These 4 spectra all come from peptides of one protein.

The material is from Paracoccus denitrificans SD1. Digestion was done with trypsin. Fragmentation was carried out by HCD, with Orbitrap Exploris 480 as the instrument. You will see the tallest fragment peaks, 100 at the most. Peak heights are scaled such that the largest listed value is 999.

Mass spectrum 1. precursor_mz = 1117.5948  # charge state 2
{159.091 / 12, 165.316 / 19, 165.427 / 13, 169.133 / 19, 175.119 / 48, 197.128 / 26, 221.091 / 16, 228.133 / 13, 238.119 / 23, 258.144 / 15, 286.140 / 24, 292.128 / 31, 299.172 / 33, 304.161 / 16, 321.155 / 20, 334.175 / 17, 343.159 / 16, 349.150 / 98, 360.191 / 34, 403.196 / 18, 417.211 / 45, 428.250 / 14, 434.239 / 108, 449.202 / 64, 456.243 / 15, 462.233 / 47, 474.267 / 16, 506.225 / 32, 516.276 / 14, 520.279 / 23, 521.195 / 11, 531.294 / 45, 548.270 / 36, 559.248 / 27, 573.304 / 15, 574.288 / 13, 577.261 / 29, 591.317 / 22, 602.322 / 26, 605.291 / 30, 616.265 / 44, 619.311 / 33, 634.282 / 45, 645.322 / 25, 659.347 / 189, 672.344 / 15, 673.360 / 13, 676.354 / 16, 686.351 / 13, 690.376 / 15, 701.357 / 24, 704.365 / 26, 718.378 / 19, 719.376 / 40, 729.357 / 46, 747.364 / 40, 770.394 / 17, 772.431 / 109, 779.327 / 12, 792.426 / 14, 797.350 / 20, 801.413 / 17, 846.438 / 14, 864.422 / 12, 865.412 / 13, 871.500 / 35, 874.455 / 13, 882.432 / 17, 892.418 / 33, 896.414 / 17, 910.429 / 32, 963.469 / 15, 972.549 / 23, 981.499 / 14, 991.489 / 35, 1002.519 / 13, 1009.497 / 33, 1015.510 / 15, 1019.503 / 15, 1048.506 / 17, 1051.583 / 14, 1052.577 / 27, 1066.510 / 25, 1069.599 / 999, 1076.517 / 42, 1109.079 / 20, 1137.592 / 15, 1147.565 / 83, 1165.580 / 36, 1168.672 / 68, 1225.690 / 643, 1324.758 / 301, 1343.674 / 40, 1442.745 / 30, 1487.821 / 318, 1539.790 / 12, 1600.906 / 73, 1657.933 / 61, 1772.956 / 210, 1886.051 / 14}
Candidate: GAYGLDGLYVGVPTVIGAGGIER - 99%
Interpreted peaks: 1069.599 (y11); 1225.690 (y13); 1487.821 (y15); 1324.758 (y14); 1772.956 (y18); 659.347 (y7); 772.431 (y8); 434.239 (a5); 349.150 (b4); 1600.906 (y16); 1168.672 (y12); 449.202 (int. YGLD); 1657.933 (y17); 175.119 (y1); 462.233 (b5); 729.357 (b8-H2O); 634.282 (b7); 531.294 (y5); 616.265 (b7-H2O); 719.376 (a8); 747.364 (b8); 1165.580 (b12); 991.489 (b10-H2O); 871.500 (y9); 1009.497 (b10); 299.172 (int. IGAG); 892.418 (b9-H2O); 910.429 (b9); 292.128 (b3); 577.261 (b6); 1052.577 (y11-NH3); 559.248 (b6-H2O); 197.128 (int. VP); 602.322 (y6); 1066.510 (b11); 286.140 (int. GLD); 972.549 (y10); 1109.079 (p-NH3++); 321.155 (a4); 169.133 (int. VP-CO); 882.432 (a9); 334.175 (int. YGL); 1048.506 (b11-H2O); 221.091 (int. YG); 474.267 (y4); 304.161 (y2); 343.159 (int. GLDG); 1137.592 (a12); 1051.583 (y11-H2O); 981.499 (a10); 1886.051 (y19); 228.133 (int. GGI)

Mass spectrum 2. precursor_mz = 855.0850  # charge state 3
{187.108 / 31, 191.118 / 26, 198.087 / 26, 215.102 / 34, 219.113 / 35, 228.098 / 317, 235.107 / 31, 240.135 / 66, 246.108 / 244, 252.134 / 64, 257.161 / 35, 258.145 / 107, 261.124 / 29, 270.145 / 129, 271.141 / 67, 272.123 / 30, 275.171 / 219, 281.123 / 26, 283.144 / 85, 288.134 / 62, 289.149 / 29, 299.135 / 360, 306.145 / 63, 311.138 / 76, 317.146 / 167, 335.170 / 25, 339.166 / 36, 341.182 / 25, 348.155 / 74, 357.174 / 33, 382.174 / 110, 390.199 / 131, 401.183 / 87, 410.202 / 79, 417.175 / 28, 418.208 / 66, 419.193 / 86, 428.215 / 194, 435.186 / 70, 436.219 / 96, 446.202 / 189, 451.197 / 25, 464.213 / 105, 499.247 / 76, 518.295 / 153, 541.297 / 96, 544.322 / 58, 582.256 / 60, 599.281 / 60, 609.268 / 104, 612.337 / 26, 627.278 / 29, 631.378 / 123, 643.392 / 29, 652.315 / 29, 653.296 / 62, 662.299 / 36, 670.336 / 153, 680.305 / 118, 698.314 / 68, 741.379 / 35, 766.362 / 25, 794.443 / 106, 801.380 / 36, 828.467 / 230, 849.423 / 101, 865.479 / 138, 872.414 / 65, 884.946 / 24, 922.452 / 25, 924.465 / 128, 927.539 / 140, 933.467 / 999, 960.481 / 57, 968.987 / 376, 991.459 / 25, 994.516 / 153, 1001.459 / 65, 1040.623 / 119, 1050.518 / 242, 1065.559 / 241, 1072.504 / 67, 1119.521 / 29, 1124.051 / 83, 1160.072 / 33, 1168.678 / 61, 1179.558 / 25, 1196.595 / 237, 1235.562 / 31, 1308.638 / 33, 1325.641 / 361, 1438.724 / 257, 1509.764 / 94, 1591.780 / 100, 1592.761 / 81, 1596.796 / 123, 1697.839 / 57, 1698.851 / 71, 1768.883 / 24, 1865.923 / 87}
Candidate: TGSAFYAPATSAIEMAEAYLKDQK - 99%
Interpreted peaks: 933.467 (y17++); 968.987 (y18++); 1325.641 (y11); 299.135 (b4-H2O); 228.098 (b3-H2O); 1438.724 (y12); 246.108 (b3); 1050.518 (y19++); 1065.559 (y9); 1196.595 (y10); 275.171 (y2); 428.215 (int. PATSA); 446.202 (b5-H2O); 317.146 (b4); 994.516 (y8); 518.295 (y4); 865.479 (y7); 390.199 (y3); 270.145 (int. PAT); 924.465 (y17-H2O++); 631.378 (y5); 1596.796 (y14); 680.305 (b7-H2O); 382.174 (int. AFY); 258.145 (y2-NH3); 794.443 (y6); 464.213 (b5); 609.268 (b6-H2O); 849.423 (y15++); 436.219 (a5); 541.297 (int. PATSAI); 1509.764 (y13); 1865.923 (y17); 283.144 (int. FY-CO); 1124.051 (y20++); 311.138 (int. FY); 1698.851 (y15 M+1); 435.186 (int. AEAY); 698.314 (b7); 240.135 (int. APA); 252.134 (int. PAT-H2O); 306.145 (int. SAF); 288.134 (int. SAF-H2O); 599.281 (a6); 1697.839 (y15); 960.481 (y18-NH3++); 257.161 (y2-H2O); 219.113 (int. AF); 357.174 (int. PATS); 235.107 (int. YA); 272.123 (int. AEA); 627.278 (b6); 289.149 (a4); 191.118 (int. AF-CO); 1179.558 (y10-NH3); 341.182 (int. APAT); 884.946 (y16++); 1768.883 (y16)

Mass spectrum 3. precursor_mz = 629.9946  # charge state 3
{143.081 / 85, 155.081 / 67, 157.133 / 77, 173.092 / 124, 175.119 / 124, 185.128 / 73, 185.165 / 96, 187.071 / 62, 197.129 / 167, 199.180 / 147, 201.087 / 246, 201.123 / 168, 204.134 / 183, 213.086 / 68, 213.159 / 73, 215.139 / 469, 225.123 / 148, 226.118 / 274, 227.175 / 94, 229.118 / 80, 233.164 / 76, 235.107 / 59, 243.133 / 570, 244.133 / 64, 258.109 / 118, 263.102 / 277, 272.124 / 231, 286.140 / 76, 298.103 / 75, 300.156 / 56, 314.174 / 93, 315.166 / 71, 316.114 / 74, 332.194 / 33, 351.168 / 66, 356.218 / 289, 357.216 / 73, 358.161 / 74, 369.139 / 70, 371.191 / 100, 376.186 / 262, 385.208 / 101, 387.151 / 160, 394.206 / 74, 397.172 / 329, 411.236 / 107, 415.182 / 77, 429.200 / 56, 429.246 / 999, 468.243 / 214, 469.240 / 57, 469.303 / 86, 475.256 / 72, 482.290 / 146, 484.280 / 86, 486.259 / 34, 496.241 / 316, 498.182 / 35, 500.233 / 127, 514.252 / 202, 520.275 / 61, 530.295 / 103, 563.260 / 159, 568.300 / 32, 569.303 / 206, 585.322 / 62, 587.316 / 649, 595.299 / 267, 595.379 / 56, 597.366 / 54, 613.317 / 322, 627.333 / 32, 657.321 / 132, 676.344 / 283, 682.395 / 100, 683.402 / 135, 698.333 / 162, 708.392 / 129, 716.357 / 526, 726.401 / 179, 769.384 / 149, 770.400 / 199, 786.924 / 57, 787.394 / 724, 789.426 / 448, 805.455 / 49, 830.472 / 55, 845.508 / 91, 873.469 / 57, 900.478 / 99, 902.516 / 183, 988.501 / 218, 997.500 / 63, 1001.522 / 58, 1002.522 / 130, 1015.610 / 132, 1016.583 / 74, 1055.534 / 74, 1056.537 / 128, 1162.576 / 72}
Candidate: ELGDVVLFDIAEGTPQGK - 99%
Interpreted peaks: 429.246 (y4); 787.394 (y8); 587.316 (y6); 243.133 (b2); 716.357 (y7); 215.139 (a2); 397.172 (b4-H2O); 613.317 (b6); 496.241 (b5-H2O); 263.102 (int. FD); 226.118 (int. PQ); 376.186 (int. LFD); 201.087 (int. AE); 272.124 (int. GDV); 988.501 (b9); 569.303 (y6-H2O); 514.252 (b5); 204.134 (y2); 726.401 (b7); 201.123 (int. DI-CO); 769.384 (y8-H2O); 225.123 (b2-H2O); 708.392 (b7-H2O); 173.092 (int. AE-CO); 258.109 (int. AEG); 411.236 (y4-H2O); 530.295 (y5); 385.208 (int. LGDV); 371.191 (int. GDVV); 900.478 (y9); 185.165 (int. VL-CO); 229.118 (int. DI); 157.133 (int. IA-CO); 415.182 (b4); 286.140 (int. LGD); 394.206 (y8++); 185.128 (int. IA); 213.159 (int. VL); 1162.576 (y11); 475.256 (int. VLFD); 315.166 (y3-NH3); 997.500 (y10-H2O); 187.071 (int. EG); 585.322 (a6); 235.107 (int. FD-CO); 873.469 (b8); 429.200 (int. DIAE); 300.156 (b3); 486.259 (a5); 332.194 (y3)
Likely also present: ERLEELLGDFSIGHLR, charge 3, m/z 628.67; its peaks: 175.119 (y1); 657.321 (b5); 682.395 (y6); 770.400 (b6); 1001.522 (y9); 1055.534 (b9)

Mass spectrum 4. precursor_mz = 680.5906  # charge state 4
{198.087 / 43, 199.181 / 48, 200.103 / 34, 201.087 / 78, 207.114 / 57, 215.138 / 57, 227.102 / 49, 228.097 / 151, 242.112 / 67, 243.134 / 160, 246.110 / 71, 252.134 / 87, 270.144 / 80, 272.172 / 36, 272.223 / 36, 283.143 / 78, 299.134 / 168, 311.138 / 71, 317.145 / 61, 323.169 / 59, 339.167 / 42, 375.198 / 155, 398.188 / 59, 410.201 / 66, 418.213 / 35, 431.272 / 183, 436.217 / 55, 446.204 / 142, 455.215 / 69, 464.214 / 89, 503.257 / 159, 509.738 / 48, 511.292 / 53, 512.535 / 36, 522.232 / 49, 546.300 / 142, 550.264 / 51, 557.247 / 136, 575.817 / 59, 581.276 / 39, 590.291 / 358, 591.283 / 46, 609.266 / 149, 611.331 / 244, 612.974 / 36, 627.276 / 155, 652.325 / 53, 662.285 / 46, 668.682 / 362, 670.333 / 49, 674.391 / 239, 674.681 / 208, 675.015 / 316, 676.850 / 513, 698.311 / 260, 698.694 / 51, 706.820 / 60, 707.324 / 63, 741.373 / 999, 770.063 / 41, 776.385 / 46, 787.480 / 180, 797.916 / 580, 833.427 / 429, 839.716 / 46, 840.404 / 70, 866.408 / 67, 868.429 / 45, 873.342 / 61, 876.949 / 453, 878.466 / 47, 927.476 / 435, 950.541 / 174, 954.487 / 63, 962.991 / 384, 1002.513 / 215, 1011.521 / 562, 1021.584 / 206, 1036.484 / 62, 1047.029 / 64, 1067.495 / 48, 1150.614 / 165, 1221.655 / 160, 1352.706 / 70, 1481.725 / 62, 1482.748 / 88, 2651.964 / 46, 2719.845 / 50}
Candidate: TGSAFYAPATSAIEMAEAYLKDQKR - 99%
Interpreted peaks: 741.373 (y12++); 797.916 (y13++); 1011.521 (y18++); 676.850 (y11++); 876.949 (y15++); 927.476 (y16++); 833.427 (y14++); 962.991 (y17++); 675.015 (y18+++ M+1); 698.311 (b7); 611.331 (y10++); 674.391 (y5); 1002.513 (y18-H2O++); 674.681 (y18+++); 1021.584 (y8); 431.272 (y3); 787.480 (y6); 950.541 (y7); 299.134 (b4-H2O); 1150.614 (y9); 243.134 (int. IE); 1221.655 (y10); 627.276 (b6); 228.097 (b3-H2O); 609.266 (b6-H2O); 546.300 (y4); 446.204 (b5-H2O); 464.214 (b5); 252.134 (int. PAT-H2O); 270.144 (int. PAT); 201.087 (int. AE); 283.143 (int. FY-CO); 311.138 (int. FY); 246.110 (b3); 1352.706 (y11); 866.408 (b9); 1047.029 (y19++); 954.487 (y17-NH3++); 1036.484 (b11-H2O); 1481.725 (y12); 317.145 (b4); 575.817 (y9++); 215.138 (int. IE-CO); 436.217 (a5); 511.292 (y8++); 868.429 (y15-NH3++)

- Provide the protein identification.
  Malate dehydrogenase (mdh, A1AZH9).

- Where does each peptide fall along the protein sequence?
  ELGDVVLFDIAEGTPQGK (26-43), TGSAFYAPATSAIEMAEAYLKDQK (228-251), TGSAFYAPATSAIEMAEAYLKDQKR (228-252), GAYGLDGLYVGVPTVIGAGGIER (262-284).

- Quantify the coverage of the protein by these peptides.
  In residues: 66 of 320, or 21%.